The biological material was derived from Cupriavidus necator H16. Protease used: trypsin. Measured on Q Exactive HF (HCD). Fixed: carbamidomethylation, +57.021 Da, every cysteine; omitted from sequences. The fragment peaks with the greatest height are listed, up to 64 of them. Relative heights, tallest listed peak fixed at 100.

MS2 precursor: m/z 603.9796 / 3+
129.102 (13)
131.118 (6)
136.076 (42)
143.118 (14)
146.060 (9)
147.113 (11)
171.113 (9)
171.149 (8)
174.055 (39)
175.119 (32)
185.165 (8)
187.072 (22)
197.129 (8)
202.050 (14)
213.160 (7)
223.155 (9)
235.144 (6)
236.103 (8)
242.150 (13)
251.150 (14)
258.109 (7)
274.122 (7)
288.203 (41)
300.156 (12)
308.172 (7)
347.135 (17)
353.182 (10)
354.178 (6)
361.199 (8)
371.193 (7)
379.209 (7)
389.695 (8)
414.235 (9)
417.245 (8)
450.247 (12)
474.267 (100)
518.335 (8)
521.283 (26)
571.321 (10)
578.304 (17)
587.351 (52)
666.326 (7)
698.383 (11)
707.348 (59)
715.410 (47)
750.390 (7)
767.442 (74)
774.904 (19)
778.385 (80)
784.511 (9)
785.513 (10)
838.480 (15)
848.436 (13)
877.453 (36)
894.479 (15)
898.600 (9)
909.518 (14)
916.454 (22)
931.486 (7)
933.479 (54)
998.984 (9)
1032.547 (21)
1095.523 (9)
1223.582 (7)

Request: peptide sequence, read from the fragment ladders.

The precursor at m/z 603.9796, charge 3+, has a neutral mass of 1808.917 Da.

y series (read from the C-terminus; start 19.018, water plus a proton):
y1 175.119: +156.101 = R
y2 288.203: +113.084 = L/I
y3 417.245: +129.042 = E
y4 474.267: +57.022 = G
y5 587.351: +113.084 = L/I
y6 715.410: +128.059 = Q
y? 933.479: +218.069 = a gap (could be A + M(+15.99), or M + S, in either order)
y? 1032.547: +99.068 = V
Between the last y ion and the whole peptide (MH+): 777.38 = a gap of unknown composition

b ions in order from the N-terminus, measured from a proton (1.007):
b2 251.150: +250.143 = a gap (could be H + L/I, in either order)
b3 379.209: +128.059 = Q
b4 450.247: +71.038 = A
b5 521.283: +71.036 = A
b6 578.304: +57.021 = G
b7 707.348: +129.044 = E
b8 778.385: +71.037 = A
b9 877.453: +99.068 = V
b? 1095.523: +218.070 = a gap (could be A + M(+15.99), or M + S, in either order)
b? 1223.582: +128.059 = Q

These singly charged ions give only part of the sequence: [gap 250.143]QAAGEAV[gap 218.070]QLGELR. L stands for leucine or isoleucine, which have the same mass.

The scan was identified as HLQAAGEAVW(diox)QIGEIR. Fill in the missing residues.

250.143 = HL (calculated 250.143)
218.070 = W(diox) (calculated 218.069)
The peptide's calculated mass is 1808.917 Da.

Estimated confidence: 90%
What each peak is:
143.118 → internal AV-CO
171.113 → internal AV
175.119 → y1+
187.072 → internal GE
223.155 → a2+
242.150 → internal LQ
251.150 → b2+
258.109 → internal AGE
288.203 → y2+
300.156 → internal EAV
347.135 → internal W(diox)Q
354.178 → b7++
361.199 → b3-H2O+
379.209 → b3+
389.695 → b8++
417.245 → y3+
450.247 → b4+
474.267 → y4+
521.283 → b5+
578.304 → b6+
587.351 → y5+
698.383 → y6-NH3+
707.348 → b7+
715.410 → y6+
750.390 → a8+
778.385 → b8+
877.453 → b9+
916.454 → y7-NH3+
933.479 → y7+
1032.547 → y8+
1095.523 → b10+
1223.582 → b11+